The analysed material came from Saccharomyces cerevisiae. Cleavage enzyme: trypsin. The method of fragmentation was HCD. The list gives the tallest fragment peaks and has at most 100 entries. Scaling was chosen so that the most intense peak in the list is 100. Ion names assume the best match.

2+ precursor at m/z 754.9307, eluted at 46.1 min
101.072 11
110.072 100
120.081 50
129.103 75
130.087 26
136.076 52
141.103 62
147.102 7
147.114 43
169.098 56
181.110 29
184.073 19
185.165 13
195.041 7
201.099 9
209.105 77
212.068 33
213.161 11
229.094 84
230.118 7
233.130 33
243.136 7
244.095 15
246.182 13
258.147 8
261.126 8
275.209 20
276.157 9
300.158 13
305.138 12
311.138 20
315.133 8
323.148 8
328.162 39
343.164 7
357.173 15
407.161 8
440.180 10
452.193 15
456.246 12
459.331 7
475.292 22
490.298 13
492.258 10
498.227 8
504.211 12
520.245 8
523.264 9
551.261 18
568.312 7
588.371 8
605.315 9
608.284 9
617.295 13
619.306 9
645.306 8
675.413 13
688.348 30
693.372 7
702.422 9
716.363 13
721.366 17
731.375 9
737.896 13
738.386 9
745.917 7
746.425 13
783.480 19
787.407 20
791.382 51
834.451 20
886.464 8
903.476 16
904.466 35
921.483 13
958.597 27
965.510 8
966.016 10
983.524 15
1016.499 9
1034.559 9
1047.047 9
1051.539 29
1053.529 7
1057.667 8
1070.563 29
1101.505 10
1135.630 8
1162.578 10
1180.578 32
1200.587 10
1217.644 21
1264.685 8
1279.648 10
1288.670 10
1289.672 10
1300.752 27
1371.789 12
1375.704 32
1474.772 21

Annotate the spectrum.
y1 +K 147.114, y2 +V 246.182, y4 +TQ 475.292, y5 +I 588.371, y6 +S 675.413, y9 +GLL 958.597, y10 +V 1057.667, y12 +NE 1300.752, y13 +A 1371.789, b2 +HA 209.105, b3 +N 323.148, b4 +E 452.193, b5 +V 551.261, b6 +G 608.284, b7 +L 721.366, b8 +L 834.451, b9 +S 921.483, b10 +I 1034.559, b11^2+ +T 568.312, y1-H2O 129.103, y1-NH3 130.087, b3-H2O 305.138, b9-H2O 903.476, b9-NH3 904.466, a2 181.110, a5 523.264, a7 693.372, parent-H2O^2+ 745.917, int. ANE 315.133, int. NEV 343.164, imm Q 101.072, imm H 110.072, parent-H2O^2+ iso1 746.425

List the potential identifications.
HANEVGLLSITQVK - confident, 99%
Apparently also in the isolation window: NNVEFLGEDTIEK, 2+, precursor 754.37. Ions: b2 229.094, y2 276.157, b3 328.162, y5 605.315, y7 791.382, y9 1051.539, y10 1180.578, y11 1279.648